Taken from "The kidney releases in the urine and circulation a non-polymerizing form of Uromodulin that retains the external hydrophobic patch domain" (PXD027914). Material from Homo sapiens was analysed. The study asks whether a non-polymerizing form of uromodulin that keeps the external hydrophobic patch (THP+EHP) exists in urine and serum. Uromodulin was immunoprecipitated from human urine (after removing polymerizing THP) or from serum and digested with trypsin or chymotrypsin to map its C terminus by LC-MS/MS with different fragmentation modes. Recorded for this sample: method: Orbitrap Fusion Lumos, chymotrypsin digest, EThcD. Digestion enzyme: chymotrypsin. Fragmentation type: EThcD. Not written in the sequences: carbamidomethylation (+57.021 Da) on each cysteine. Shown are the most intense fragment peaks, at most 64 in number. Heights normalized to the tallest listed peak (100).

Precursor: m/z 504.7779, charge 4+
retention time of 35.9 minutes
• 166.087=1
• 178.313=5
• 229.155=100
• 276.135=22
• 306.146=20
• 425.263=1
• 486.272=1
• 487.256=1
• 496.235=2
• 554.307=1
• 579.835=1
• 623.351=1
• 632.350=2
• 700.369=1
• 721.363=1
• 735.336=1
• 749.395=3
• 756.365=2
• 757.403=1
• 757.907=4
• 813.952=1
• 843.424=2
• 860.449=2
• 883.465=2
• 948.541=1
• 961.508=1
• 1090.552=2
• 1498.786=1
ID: DKKVSAQEVRKENPLQF (prob. 60%)
Neutral mass: 2015.082 Da
Peak assignments: y1 (166.087), c10^2+ (579.835), c14^2+ (813.952), c16^3+ (623.351), y2-H2O (276.135), y4-H2O (486.272), y4-NH3 (487.256), y12-NH3^2+ (721.363), z7+H (860.449)